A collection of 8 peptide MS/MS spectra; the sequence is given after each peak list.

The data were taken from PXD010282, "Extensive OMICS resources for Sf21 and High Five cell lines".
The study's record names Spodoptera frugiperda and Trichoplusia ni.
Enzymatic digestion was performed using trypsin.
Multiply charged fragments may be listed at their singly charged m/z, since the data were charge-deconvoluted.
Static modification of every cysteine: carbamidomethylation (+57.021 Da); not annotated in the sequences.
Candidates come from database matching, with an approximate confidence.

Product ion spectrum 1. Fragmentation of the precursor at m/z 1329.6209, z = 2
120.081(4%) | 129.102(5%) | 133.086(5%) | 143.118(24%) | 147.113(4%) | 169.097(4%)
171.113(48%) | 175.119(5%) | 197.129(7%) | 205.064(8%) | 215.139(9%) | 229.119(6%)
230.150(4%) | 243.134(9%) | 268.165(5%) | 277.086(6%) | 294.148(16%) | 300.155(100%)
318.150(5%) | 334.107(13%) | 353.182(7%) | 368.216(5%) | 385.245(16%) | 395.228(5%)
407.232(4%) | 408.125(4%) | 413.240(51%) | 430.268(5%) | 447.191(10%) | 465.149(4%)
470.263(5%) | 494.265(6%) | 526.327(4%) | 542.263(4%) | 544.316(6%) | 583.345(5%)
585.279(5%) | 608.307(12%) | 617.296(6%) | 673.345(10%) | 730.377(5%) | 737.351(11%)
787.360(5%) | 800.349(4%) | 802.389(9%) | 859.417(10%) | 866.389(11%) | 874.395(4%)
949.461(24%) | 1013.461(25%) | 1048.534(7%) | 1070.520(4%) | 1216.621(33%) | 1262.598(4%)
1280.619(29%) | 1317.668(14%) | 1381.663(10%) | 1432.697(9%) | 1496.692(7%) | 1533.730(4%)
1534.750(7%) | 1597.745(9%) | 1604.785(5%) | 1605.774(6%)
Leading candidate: AVEIIGM(+15.99)EMATDTPAVFEENSLM(+15.99)K, very likely
Mods: oxidation on M7 and oxidation on M23 | Share of listed intensity explained: 86% | Observed mass: 2657.227 Da
Interpreted peaks: 120.081 = imm F, 129.102 = y1-H2O, 143.118 = a2, 147.113 = y1, 169.097 = internal PA, 171.113 = b2, 205.064 = internal GM(+15.99), 215.139 = internal EI-CO, 229.119 = internal VE, 230.150 = y2-CH4SO, 243.134 = internal EI, 268.165 = internal PAV, 277.086 = internal M(+15.99)E, 294.148 = y2, 300.155 = b3, 318.150 = internal IGM(+15.99), 334.107 = internal GM(+15.99)E, 385.245 = a4, 395.228 = b4-H2O, 407.232 = y3, 408.125 = internal M(+15.99)EM, 413.240 = b4, 430.268 = y4-CH4SO, 447.191 = internal IGM(+15.99)E, 465.149 = internal GM(+15.99)EM, 494.265 = y4, 526.327 = b5, 583.345 = b6, 608.307 = y5, 730.377 = b7, 737.351 = y6, 802.389 = y7-CH4SO, 859.417 = b8, 866.389 = y7, 949.461 = y8-CH4SO, 1013.461 = y8, 1048.534 = y9-CH4SO, 1216.621 = y11-CH4SO, 1262.598 = y11-H2O, 1280.619 = y11, 1317.668 = y12-CH4SO, 1381.663 = y12, 1432.697 = y13-CH4SO, 1496.692 = y13, 1597.745 = y14, 1604.785 = y15-CH4SO

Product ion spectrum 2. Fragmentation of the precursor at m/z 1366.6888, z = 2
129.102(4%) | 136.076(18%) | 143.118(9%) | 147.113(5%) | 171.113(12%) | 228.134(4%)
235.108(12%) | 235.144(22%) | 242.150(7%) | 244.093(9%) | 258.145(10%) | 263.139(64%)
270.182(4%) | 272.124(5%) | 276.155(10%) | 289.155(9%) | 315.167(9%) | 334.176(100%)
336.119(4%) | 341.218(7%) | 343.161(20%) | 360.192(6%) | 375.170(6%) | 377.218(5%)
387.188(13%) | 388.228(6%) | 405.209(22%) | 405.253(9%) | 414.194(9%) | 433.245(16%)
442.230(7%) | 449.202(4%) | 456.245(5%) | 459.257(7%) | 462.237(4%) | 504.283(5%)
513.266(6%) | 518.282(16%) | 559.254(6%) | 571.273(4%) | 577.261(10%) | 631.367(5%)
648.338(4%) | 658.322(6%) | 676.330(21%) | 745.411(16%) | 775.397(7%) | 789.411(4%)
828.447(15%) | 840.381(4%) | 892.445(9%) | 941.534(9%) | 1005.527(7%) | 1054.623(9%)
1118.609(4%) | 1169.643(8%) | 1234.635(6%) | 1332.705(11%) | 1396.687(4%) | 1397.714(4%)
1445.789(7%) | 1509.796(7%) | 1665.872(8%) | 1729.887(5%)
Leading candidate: VYAVAGDVLDGYLYDLLM(+15.99)NLLEEK, near certain
Mods: oxidation on M18 | Share of listed intensity explained: 78% | Observed mass: 2731.363 Da
Interpreted peaks: 129.102 = y1-H2O, 136.076 = imm Y, 143.118 = internal AV-CO, 147.113 = y1, 171.113 = internal AV, 228.134 = internal NL, 235.108 = internal YA, 235.144 = a2, 242.150 = internal AVA, 244.093 = internal AGD, 258.145 = y2-H2O, 263.139 = b2, 272.124 = internal GDV, 276.155 = y2, 334.176 = b3, 336.119 = internal DGY, 341.218 = internal NLL, 343.161 = internal VAGD, 375.170 = internal LM(+15.99)N, 387.188 = y3-H2O, 405.253 = a4, 433.245 = b4, 449.202 = internal LDGY, 504.283 = b5, 518.282 = y4, 631.367 = y5, 648.338 = a7, 658.322 = b7-H2O, 676.330 = b7, 745.411 = y6, 775.397 = b8, 828.447 = y7-CH4SO, 892.445 = y7, 941.534 = y8-CH4SO, 1005.527 = y8, 1118.609 = y9, 1169.643 = y10-CH4SO, 1332.705 = y11-CH4SO, 1445.789 = y12-CH4SO, 1509.796 = y12, 1665.872 = y14-CH4SO, 1729.887 = y14

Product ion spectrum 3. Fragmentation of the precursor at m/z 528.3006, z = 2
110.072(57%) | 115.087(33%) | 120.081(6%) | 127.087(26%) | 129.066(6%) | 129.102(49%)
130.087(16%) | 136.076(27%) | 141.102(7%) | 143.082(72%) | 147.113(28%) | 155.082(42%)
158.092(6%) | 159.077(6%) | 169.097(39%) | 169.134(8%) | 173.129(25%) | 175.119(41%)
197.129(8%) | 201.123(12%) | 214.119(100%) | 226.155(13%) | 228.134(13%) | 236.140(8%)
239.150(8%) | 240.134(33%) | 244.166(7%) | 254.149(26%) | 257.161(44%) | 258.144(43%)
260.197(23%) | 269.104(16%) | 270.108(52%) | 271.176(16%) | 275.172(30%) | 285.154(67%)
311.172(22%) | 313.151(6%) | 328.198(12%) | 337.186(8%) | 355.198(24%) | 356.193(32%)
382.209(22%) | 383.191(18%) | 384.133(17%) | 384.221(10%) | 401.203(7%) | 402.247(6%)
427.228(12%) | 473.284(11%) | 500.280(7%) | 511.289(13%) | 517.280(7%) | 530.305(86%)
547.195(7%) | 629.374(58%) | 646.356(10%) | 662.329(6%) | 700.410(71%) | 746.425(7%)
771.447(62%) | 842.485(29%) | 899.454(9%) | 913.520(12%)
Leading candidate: AAAAAAVGAVQR, near certain
Mods: none | Share of listed intensity explained: 48% | Observed mass: 1054.587 Da
Interpreted peaks: 115.087 = a2, 129.066 = internal GA, 143.082 = b2, 158.092 = y1-NH3, 175.119 = y1, 214.119 = b3, 228.134 = internal VQ, 257.161 = a4, 285.154 = b4, 328.198 = a5, 356.193 = b5, 402.247 = y3, 427.228 = b6, 473.284 = y4, 530.305 = y5, 629.374 = y6, 700.410 = y7, 771.447 = y8, 842.485 = y9, 913.520 = y10

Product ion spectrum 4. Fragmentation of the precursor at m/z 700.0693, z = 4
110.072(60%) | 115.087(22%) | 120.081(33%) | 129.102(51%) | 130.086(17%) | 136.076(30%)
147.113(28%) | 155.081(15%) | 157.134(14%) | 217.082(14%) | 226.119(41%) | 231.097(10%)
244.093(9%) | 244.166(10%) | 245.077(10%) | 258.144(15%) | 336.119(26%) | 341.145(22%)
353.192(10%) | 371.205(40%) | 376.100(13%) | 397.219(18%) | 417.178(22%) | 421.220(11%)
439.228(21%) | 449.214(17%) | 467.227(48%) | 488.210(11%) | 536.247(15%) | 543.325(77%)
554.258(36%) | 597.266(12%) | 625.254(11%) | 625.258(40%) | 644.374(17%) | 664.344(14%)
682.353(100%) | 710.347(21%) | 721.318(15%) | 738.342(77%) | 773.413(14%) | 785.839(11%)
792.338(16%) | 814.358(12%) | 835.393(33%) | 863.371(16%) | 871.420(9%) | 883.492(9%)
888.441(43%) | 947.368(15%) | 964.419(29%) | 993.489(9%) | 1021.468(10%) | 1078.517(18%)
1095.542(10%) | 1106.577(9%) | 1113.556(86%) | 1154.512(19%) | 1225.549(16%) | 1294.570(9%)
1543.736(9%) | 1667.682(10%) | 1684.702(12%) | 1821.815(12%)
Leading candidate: DKEDHLPGFDASEENPQDETPGNKK, near certain
Mods: none | Share of listed intensity explained: 60% | Source protein: RNA helicase (LOC118268544, A0A9R0F6Q9) | Residues: 5-29 | Observed mass: 2796.248 Da
Interpreted peaks: 110.072 = imm H, 120.081 = imm F, 129.102 = y1-H2O, 130.086 = y1-NH3, 147.113 = y1, 155.081 = internal PG, 217.082 = internal SE, 226.119 = b2-H2O, 231.097 = internal ET, 244.093 = internal EN, 245.077 = internal ED, 258.144 = internal KE, 341.145 = internal ENP, 397.219 = internal PGNK, 417.178 = internal PGFD, 543.325 = y5, 597.266 = a5, 625.258 = b5, 644.374 = y6, 710.347 = a6, 721.318 = b13++, 738.342 = b6, 773.413 = y7, 785.839 = b14++, 835.393 = b7, 871.420 = y8-NH3, 888.441 = y8, 1021.468 = b9-H2O, 1095.542 = y10-H2O, 1113.556 = y10, 1154.512 = b10, 1225.549 = b11, 1294.570 = b12-H2O, 1667.682 = b15-NH3, 1684.702 = b15

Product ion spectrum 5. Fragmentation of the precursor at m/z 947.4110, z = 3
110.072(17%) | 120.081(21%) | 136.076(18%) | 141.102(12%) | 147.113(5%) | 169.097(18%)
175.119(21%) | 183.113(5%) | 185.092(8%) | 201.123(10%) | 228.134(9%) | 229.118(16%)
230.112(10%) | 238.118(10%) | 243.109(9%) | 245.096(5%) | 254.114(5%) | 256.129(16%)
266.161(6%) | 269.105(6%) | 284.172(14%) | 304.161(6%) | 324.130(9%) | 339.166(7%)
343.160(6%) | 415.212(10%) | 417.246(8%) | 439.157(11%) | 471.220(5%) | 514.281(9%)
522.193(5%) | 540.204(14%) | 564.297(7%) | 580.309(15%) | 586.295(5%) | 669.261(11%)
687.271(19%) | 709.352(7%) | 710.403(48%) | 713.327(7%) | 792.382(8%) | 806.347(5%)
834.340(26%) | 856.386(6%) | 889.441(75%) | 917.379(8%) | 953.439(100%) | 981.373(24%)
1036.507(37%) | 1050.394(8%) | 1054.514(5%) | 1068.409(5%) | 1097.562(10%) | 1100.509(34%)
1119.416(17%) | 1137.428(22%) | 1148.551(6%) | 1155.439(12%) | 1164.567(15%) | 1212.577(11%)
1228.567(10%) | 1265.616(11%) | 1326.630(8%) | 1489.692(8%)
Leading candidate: DAHDTFFM(+15.99)SSPASTTQFPM(+15.99)EYLER, near certain
Mods: oxidation on M8 and oxidation on M19 | Share of listed intensity explained: 72% | Observed mass: 2839.211 Da
Interpreted peaks: 110.072 = imm H, 120.081 = imm F, 136.076 = imm Y, 141.102 = internal PA-CO, 169.097 = internal PA, 175.119 = y1, 185.092 = internal SP, 230.112 = internal TQ, 238.118 = internal SPA-H2O, 245.096 = internal PM(+15.99), 256.129 = internal SPA, 304.161 = y2, 324.130 = b3, 343.160 = internal SSPA, 417.246 = y3, 439.157 = b4, 522.193 = b5-H2O, 540.204 = b5, 580.309 = y4, 669.261 = b6-H2O, 687.271 = b6, 709.352 = y5, 806.347 = a7, 834.340 = b7, 856.386 = y6, 889.441 = y7-CH4SO, 917.379 = b8-CH4SO, 953.439 = y7, 981.373 = b8, 1036.507 = y8-CH4SO, 1050.394 = b9-H2O, 1068.409 = b9, 1100.509 = y8, 1137.428 = b10-H2O, 1155.439 = b10, 1164.567 = y9-CH4SO, 1228.567 = y9, 1265.616 = y10-CH4SO

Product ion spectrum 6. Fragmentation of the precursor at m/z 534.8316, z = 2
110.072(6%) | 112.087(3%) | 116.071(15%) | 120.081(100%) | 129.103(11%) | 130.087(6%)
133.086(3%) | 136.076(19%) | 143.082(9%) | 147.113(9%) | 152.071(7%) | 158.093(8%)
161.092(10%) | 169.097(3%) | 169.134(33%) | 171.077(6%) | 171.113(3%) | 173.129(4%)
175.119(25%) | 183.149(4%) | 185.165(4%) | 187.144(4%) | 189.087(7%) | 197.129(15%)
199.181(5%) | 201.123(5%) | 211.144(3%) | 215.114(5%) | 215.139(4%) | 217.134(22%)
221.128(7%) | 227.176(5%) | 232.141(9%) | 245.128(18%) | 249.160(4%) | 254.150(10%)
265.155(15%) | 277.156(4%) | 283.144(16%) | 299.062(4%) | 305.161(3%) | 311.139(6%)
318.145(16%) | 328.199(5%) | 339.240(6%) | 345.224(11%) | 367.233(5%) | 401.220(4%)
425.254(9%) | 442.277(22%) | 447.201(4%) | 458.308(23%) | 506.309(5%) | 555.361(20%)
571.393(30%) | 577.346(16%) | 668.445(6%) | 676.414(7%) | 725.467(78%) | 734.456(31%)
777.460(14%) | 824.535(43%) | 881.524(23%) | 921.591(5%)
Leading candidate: FPVGILPLGR, near certain
Mods: none | Share of listed intensity explained: 57% | Observed mass: 1067.649 Da
Interpreted peaks: 112.087 = imm R-NH3, 120.081 = imm F, 158.093 = y1-NH3, 169.134 = internal PV-CO, 171.113 = internal GI, 175.119 = y1, 183.149 = internal LP-CO, 197.129 = internal PV, 199.181 = internal IL-CO, 211.144 = internal LP, 215.114 = y2-NH3, 217.134 = a2, 227.176 = internal IL, 232.141 = y2, 245.128 = b2, 254.150 = internal PVG, 328.199 = y3-NH3, 345.224 = y3, 367.233 = internal PVGI, 401.220 = b4, 425.254 = y4-NH3, 442.277 = y4, 555.361 = y5, 668.445 = y6, 725.467 = y7, 824.535 = y8, 921.591 = y9

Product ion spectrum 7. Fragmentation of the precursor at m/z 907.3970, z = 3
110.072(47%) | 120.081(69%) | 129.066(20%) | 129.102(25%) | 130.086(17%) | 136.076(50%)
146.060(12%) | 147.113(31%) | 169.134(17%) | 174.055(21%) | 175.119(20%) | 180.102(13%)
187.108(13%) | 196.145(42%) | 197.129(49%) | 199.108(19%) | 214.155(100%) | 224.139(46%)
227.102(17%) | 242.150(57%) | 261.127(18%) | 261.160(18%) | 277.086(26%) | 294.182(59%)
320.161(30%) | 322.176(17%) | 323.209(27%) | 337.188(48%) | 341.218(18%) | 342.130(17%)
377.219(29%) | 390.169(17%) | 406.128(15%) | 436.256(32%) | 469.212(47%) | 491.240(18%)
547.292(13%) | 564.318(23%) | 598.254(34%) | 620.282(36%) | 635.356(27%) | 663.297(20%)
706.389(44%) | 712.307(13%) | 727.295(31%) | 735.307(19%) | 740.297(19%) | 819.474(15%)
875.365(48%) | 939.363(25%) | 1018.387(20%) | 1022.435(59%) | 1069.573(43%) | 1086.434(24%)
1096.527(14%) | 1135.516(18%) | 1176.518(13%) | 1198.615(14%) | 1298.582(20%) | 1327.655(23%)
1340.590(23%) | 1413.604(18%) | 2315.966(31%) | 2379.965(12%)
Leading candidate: QIVPEDFNHYDYIFGM(+15.99)DEANMR, very likely
Mods: oxidation on M16 | Share of listed intensity explained: 45% | Observed mass: 2719.169 Da
Interpreted peaks: 110.072 = imm H, 120.081 = imm F, 136.076 = imm Y, 175.119 = y1, 214.155 = a2, 224.139 = b2-H2O, 242.150 = b2, 323.209 = b3-H2O, 341.218 = b3, 342.130 = internal PED, 491.240 = y4, 620.282 = y5, 735.307 = y6, 740.297 = internal PEDFNH, 875.365 = y8-CH4SO, 939.363 = y8, 1022.435 = y9-CH4SO, 1086.434 = y9, 1135.516 = y10-CH4SO, 1298.582 = y11-CH4SO, 1340.590 = b11-H2O, 1413.604 = y12-CH4SO, 2315.966 = y19-CH4SO, 2379.965 = y19

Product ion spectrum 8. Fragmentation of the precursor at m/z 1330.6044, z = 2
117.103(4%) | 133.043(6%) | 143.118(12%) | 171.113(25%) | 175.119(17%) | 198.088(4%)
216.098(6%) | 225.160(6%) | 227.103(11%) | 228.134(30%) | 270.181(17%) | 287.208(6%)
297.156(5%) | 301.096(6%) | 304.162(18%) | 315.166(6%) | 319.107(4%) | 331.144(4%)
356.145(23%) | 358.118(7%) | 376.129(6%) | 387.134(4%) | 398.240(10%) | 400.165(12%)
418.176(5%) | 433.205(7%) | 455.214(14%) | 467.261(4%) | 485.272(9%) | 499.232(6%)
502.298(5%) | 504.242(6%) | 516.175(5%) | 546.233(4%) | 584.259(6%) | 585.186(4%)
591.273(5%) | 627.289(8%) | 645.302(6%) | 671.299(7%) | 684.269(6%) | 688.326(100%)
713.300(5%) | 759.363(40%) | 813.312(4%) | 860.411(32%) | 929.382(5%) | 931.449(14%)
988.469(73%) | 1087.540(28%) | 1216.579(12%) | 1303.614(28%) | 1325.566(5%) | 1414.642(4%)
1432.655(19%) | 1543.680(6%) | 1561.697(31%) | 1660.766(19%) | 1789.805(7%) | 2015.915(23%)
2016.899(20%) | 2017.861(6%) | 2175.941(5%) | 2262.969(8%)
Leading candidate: AVVQSCPEEVEESEVGATAPSAEER, near certain
Mods: only the fixed ones | Share of listed intensity explained: 87% | Observed mass: 2659.194 Da
Interpreted peaks: 133.043 = imm C(cam), 143.118 = a2, 171.113 = b2, 175.119 = y1, 198.088 = internal QS-H2O, 216.098 = internal QS, 227.103 = internal PE, 228.134 = internal VQ, 270.181 = b3, 297.156 = internal VQS-H2O, 304.162 = y2, 315.166 = internal VQS, 356.145 = internal PEE, 358.118 = internal QSC-H2O, 376.129 = internal QSC, 387.134 = internal CPE, 398.240 = b4, 433.205 = y3, 455.214 = internal PEEV, 467.261 = b5-H2O, 485.272 = b5, 504.242 = y4, 516.175 = internal CPEE, 584.259 = internal PEEVE, 591.273 = y5, 627.289 = b6-H2O, 645.302 = b6, 671.299 = y6-NH3, 688.326 = y6, 713.300 = internal PEEVEE, 759.363 = y7, 860.411 = y8, 931.449 = y9, 988.469 = y10, 1087.540 = y11, 1216.579 = y12, 1303.614 = y13, 1414.642 = y14-H2O, 1432.655 = y14, 1543.680 = y15-H2O, 1561.697 = y15, 1660.766 = y16, 1789.805 = y17, 2015.915 = y19, 2175.941 = y20, 2262.969 = y21